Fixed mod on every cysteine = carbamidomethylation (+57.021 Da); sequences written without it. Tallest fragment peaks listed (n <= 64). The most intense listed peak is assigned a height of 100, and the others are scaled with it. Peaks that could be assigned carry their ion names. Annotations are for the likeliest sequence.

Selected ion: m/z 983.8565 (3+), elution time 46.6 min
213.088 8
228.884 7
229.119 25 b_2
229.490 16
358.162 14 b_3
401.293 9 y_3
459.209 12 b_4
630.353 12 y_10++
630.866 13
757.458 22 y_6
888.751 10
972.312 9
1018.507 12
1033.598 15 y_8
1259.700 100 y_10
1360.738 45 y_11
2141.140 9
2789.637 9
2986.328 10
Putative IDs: {"DIETPTYTILTNNITPEYINLELLR": "very likely"}
Modifications: none | Backbone bonds with an ion: 8 of 24 | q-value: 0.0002 | Measured neutral mass: 2948.548 Da

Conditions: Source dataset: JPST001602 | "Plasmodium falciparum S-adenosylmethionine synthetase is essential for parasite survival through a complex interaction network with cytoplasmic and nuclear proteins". Digestion: trypsin. The data were collected using HCD fragmentation.